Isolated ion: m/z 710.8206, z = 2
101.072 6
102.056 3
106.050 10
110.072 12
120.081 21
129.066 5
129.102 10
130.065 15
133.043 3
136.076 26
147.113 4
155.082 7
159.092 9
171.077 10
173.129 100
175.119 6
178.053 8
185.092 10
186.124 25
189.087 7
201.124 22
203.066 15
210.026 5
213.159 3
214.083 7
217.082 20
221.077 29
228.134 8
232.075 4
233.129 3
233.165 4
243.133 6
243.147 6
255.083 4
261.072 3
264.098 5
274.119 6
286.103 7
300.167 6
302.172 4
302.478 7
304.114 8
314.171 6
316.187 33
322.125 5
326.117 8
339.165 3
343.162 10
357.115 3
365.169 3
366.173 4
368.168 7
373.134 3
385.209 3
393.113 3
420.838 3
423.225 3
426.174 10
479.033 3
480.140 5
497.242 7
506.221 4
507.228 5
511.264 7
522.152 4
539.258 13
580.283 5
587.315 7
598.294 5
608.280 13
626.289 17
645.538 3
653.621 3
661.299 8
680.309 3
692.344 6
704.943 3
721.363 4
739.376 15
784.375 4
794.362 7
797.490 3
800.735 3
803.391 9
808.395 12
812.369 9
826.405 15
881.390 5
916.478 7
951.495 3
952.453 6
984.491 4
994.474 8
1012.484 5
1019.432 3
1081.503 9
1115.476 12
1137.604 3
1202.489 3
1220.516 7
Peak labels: 106.050 is y1+ +S, 221.077 is y2+ +D, 322.125 is y3+ +T, 1220.516 is y11+, 201.124 is b2+ +SI, 626.289 is b6+, 739.376 is b7+ +L, 826.405 is b8+ +S, 1012.484 is b9+ +W, 203.066 is y2-H2O+, 304.114 is y3-H2O+, 1115.476 is y10-H2O+, 608.280 is b6-H2O+, 721.363 is b7-H2O+, 808.395 is b8-H2O+, 994.474 is b9-H2O+, 1081.503 is b10-H2O+, 173.129 is a2+, 598.294 is a6+, 984.491 is a9+, 426.174 is int SNSH, 110.072 is H immonium, 159.092 is W immonium
Candidate sequences:
1. SISNSHLSWSTDS [almost certain, 98%]
Mods: none; Chemical formula: C59H89N17O24; Calculated mass: 1419.6266 Da; Precursor error: +0.0 ppm; Bond coverage: 8 of 12; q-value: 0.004; From protein: Filaggrin-2 (FLG2, Q5D862); Protein positions: 2370-2382; Specificity: one end was not made by the enzyme

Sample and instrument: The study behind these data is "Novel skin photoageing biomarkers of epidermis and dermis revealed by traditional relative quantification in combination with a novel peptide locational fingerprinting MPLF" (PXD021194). This sample is of Homo sapiens origin. Conditions of this sample: material: skin epidermis. Protease: trypsin. Peptides were fragmented with HCD and the spectra were recorded on Q Exactive.